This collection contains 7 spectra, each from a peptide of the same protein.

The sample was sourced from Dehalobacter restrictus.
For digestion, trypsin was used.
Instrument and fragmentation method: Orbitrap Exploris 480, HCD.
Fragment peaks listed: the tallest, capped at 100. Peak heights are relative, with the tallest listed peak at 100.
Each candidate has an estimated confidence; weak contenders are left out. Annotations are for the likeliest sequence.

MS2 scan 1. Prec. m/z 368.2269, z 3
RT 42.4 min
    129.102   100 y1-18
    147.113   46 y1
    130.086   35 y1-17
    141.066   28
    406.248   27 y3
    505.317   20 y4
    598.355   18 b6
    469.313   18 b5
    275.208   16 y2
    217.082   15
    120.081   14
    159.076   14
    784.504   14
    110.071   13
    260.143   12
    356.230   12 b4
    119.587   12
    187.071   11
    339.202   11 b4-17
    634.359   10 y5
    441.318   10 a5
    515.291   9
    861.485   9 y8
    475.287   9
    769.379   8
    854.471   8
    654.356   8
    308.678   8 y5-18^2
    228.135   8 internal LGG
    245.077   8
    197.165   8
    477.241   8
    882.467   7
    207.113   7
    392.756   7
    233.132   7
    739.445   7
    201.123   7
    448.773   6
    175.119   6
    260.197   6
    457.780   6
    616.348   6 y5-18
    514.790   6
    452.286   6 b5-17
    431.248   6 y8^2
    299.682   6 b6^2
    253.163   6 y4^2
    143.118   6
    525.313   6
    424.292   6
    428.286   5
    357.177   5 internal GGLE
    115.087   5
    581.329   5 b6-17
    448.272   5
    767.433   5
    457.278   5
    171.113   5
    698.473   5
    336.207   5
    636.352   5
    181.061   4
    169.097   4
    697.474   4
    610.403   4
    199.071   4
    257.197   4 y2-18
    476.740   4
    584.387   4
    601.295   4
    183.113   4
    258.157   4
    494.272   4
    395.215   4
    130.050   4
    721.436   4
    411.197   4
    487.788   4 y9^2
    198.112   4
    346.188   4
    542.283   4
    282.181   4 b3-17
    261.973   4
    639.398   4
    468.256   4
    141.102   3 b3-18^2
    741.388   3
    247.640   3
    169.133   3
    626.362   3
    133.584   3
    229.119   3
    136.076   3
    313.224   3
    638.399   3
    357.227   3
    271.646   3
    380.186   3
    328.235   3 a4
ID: KLGGLEVMKK [0.99]
Likely co-fragmented peptide: ADESLRPALK, 3+, precursor 367.21. Ions: b2 at 187.071 | y2 at 260.197 | y4 at 428.286 | y5 at 584.387 | y6 at 697.474 | b7 at 769.379 | y7 at 784.504

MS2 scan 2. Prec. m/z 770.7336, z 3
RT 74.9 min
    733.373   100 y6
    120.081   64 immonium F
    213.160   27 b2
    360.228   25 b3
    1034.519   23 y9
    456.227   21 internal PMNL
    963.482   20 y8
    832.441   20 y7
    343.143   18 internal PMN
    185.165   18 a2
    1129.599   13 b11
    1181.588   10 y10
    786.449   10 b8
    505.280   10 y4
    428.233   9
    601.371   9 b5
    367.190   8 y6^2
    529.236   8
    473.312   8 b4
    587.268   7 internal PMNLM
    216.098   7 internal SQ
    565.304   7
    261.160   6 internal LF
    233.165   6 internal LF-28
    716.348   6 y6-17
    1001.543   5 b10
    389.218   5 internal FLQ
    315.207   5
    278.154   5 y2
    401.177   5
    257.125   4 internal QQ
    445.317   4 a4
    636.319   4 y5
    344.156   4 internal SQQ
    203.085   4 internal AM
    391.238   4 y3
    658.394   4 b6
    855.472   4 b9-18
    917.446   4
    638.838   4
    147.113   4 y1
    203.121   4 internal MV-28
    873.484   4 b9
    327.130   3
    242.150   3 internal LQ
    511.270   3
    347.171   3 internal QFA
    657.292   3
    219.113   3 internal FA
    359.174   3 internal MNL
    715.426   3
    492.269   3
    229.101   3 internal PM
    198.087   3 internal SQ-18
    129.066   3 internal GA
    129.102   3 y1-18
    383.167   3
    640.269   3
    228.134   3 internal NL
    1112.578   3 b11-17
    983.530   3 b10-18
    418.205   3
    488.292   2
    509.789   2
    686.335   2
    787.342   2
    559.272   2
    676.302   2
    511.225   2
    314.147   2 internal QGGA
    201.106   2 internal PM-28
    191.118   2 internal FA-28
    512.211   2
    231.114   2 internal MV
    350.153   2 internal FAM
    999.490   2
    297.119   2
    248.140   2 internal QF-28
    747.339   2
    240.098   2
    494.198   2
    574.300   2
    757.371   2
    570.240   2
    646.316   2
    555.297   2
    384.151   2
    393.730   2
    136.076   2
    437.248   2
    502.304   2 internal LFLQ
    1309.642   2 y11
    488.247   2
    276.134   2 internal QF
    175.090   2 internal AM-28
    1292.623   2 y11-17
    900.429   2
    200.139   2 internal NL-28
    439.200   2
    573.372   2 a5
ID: VLFLQGGASQQFAMVPMNLMK [0.99]

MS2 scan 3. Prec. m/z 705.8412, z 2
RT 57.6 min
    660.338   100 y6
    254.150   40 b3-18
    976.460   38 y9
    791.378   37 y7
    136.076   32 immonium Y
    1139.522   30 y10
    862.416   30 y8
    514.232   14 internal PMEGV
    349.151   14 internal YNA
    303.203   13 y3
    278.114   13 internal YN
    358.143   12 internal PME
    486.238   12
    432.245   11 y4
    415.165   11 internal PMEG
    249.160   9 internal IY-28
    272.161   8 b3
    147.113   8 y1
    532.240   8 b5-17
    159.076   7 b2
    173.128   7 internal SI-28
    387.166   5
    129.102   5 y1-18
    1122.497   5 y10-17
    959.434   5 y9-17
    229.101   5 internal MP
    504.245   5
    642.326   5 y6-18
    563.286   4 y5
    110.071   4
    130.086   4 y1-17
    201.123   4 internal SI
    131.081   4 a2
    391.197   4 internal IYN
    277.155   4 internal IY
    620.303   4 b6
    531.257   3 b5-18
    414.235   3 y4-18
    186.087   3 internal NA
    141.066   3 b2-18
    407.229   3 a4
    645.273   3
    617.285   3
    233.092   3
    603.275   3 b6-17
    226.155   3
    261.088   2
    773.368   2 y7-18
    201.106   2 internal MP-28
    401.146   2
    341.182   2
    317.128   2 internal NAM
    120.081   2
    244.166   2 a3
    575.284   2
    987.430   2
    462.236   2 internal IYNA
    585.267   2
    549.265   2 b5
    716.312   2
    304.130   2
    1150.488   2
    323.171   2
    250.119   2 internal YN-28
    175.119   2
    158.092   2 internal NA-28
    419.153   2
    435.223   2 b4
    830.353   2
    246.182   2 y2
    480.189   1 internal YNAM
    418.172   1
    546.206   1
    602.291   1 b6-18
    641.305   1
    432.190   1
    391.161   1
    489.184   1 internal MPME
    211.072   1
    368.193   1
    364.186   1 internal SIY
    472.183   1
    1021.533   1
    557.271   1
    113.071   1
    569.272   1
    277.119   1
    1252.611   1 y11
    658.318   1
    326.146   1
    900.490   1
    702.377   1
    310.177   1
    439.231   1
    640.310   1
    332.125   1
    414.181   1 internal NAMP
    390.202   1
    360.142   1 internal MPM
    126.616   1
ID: ASIYNAMPMEGVK [0.99]

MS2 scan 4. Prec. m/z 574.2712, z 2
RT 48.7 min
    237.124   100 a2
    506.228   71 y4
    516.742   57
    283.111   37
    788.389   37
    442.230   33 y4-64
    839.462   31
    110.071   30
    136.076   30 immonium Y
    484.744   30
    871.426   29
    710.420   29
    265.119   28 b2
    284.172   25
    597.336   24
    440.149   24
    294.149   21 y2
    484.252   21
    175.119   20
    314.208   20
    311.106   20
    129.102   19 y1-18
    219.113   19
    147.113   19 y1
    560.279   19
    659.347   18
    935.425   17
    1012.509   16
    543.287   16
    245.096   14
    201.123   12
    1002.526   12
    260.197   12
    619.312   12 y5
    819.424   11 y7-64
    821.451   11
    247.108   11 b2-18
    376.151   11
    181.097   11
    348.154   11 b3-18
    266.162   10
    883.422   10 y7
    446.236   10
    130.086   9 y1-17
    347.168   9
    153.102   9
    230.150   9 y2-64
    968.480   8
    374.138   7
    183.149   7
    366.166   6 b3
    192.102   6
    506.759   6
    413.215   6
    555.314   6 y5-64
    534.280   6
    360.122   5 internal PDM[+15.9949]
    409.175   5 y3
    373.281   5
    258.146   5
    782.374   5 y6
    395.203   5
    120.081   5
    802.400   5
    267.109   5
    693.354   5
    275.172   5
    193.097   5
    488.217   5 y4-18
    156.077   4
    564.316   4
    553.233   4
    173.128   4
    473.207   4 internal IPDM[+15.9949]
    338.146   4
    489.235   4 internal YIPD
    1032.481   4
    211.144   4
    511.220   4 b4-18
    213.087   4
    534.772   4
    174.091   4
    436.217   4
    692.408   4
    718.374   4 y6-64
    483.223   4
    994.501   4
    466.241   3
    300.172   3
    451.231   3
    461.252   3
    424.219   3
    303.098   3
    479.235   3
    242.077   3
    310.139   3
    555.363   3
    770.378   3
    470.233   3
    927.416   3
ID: TYTYIPDM[+15.9949]K [0.99]
Likely co-fragmented peptide: IPM[+15.9949]EVNVGDR, 2+, precursor 573.28. Ions: y1 at 175.119 | b2 at 211.144 | y3 at 347.168 | y4 at 446.236 | y5 at 560.279 | y6 at 659.347 | y7 at 788.389 | y8 at 935.425 | y9 at 1032.481

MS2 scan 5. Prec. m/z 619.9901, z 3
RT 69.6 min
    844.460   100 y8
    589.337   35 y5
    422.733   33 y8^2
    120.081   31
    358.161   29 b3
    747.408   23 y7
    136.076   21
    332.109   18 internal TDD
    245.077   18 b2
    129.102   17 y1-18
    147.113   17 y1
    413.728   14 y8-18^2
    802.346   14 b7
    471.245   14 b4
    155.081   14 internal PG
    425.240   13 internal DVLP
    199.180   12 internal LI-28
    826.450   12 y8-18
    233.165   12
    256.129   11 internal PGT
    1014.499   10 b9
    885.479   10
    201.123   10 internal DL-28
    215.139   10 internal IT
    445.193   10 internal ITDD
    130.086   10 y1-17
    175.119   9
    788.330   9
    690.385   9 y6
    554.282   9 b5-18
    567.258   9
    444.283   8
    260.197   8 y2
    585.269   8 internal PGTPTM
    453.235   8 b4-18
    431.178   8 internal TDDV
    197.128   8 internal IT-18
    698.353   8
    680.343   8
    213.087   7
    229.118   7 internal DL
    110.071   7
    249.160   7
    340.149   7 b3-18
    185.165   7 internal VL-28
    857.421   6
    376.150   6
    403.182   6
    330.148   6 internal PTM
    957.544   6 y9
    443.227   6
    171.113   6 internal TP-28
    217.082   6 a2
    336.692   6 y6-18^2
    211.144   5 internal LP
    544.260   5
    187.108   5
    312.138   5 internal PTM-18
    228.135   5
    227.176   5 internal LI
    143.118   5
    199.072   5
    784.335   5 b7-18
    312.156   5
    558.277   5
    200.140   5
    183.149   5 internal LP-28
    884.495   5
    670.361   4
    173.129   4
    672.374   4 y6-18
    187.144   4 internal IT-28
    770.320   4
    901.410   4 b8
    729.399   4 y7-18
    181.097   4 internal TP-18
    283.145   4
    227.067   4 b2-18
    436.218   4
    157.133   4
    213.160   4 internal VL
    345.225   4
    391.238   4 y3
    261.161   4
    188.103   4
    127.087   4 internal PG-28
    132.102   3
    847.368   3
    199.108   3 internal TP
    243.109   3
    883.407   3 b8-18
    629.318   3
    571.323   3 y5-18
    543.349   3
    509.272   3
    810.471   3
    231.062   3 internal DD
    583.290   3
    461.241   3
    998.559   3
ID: EDLITDDVLPGTPTMLK [0.99]

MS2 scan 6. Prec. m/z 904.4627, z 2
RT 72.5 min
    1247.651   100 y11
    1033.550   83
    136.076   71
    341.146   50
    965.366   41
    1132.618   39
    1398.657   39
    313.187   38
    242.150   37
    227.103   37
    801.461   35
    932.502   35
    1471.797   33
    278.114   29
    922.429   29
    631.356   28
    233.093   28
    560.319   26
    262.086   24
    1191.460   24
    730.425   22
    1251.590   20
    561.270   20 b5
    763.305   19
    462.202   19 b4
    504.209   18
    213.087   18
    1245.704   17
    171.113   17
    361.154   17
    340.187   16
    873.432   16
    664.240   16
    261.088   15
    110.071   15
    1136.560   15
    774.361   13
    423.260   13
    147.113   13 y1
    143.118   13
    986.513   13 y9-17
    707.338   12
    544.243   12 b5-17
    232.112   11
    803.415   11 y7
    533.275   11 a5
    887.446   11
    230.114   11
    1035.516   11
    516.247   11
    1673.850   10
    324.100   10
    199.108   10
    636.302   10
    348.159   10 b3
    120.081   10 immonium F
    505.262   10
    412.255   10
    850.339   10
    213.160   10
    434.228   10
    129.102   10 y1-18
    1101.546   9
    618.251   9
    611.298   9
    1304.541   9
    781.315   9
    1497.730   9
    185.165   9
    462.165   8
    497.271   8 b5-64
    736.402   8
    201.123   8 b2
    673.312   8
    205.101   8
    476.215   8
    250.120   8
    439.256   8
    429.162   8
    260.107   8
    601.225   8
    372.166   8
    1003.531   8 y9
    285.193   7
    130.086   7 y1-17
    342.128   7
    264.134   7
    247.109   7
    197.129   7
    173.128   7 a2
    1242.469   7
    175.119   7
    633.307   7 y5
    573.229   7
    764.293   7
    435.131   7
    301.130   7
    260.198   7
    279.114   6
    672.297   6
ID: SLM[+15.9949]NVPFVTGLEELDK [0.99]
Likely co-fragmented peptide: YNPDQYC[+57.0215]VSDPELVTMAVAHYLK, 3+, precursor 905.09. Ions: y2 at 260.198 | b2 at 278.114 | y3 at 423.260 | y4 at 560.319 | b5 at 618.251 | y5 at 631.356 | y6 at 730.425 | b6 at 781.315 | y7 at 801.461 | y8 at 932.502 | y9 at 1033.550 | y10 at 1132.618 | b10 at 1242.469 | y11 at 1245.704 | y13 at 1471.797 | y15 at 1673.850

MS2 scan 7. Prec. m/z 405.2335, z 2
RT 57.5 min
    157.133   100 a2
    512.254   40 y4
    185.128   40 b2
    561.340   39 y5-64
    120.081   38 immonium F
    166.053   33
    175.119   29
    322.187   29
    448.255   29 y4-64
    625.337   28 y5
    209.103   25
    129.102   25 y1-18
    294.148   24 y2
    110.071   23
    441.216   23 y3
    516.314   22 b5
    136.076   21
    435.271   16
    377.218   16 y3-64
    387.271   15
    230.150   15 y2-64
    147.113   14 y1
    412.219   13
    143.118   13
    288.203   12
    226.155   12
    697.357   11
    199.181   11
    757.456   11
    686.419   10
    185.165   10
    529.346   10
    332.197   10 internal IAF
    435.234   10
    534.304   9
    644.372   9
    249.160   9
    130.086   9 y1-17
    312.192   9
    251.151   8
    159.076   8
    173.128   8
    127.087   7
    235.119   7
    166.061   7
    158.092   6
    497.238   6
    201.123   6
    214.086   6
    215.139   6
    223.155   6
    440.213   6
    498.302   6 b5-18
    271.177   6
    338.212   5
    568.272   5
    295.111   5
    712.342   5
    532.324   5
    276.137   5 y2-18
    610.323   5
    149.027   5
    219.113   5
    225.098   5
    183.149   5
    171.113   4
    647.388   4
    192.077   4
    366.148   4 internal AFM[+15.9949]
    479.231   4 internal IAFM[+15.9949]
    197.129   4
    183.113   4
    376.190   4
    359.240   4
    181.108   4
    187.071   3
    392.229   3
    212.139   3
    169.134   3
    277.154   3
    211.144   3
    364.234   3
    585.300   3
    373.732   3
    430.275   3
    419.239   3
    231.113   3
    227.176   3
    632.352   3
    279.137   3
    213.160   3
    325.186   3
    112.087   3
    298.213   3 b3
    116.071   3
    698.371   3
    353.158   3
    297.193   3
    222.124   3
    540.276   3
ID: ALIAFM[+15.9949]K [0.99]

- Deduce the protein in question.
  Phosphoserine aminotransferase (serC, A0A857DEW4).

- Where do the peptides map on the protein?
  VLFLQGGASQQFAMVPMNLMK (69-89), TYTYIPDMK (125-133), EDLITDDVLPGTPTMLK (209-225), KLGGLEVMKK (256-265), SLMNVPFVTGLEELDK (294-309), ASIYNAMPMEGVK (334-346), ALIAFMK (347-353).

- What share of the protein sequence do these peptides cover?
  The sequence coverage is 93 of 360 residues, equal to 26%.